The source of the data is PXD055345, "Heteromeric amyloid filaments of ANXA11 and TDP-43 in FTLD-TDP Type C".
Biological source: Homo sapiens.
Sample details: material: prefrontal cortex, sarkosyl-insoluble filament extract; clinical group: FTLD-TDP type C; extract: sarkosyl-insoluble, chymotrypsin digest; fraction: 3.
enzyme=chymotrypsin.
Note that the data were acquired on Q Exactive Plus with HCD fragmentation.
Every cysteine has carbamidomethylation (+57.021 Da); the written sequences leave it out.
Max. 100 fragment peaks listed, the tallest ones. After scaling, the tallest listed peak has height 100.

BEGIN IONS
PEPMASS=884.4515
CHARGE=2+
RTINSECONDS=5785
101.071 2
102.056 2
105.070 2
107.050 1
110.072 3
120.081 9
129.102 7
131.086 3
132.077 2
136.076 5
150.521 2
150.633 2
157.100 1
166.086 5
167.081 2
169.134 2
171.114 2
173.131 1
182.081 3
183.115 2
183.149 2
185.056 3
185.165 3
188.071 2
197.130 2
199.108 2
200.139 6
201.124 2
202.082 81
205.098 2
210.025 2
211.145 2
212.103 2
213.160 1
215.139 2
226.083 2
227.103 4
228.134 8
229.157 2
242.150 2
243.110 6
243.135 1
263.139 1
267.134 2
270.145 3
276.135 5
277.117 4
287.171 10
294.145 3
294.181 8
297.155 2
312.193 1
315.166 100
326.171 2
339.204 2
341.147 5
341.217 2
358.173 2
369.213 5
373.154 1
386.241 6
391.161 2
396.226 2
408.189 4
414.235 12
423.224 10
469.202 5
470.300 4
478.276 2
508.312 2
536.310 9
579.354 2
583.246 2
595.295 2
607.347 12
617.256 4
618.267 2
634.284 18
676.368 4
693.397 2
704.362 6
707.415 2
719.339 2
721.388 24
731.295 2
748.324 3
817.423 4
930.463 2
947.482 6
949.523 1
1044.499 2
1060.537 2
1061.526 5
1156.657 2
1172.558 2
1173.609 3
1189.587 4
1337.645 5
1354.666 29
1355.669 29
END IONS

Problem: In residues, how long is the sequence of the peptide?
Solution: Residue count: 16.

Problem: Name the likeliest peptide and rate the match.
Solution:
1. SNLVPPVELANPENQF - 0.99

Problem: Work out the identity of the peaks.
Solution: 315.166 = b3, 202.082 = b2, 1355.669 = y12 M+1, 1354.666 = y12, 634.284 = y5, 607.347 = internal PPVELA, 414.235 = b4, 423.224 = internal PPVE, 287.171 = a3, 120.081 = F immonium, 536.310 = internal PPVEL, 294.181 = internal VPP, 228.134 = internal NL, 200.139 = internal NL-CO, 386.241 = a4, 243.110 = internal NQ, 341.147 = internal NPE, 469.202 = internal PENQ, 276.135 = y2-H2O, 166.086 = y1, 1337.645 = y12-NH3, 617.256 = y5-NH3, 277.117 = y2-NH3, 227.103 = internal PE, 408.189 = y3, 185.056 = b2-NH3, 748.324 = y6, 185.165 = internal LV-CO, 294.145 = y2, 391.161 = y3-NH3, 215.139 = internal EL-CO, 707.415 = b7, 297.155 = b3-H2O, 102.056 = E immonium, 101.071 = Q immonium, 199.108 = internal PE-CO, 396.226 = b4-H2O, 169.134 = internal VP-CO, 326.171 = internal PVE, 212.103 = internal NP, 731.295 = y6-NH3, 197.130 = internal VP, 213.160 = internal LV, 243.135 = internal EL

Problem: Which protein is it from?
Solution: Guanine nucleotide-binding protein G(s) subunit alpha isoforms short (GNAS, P63092), residues 111 to 126.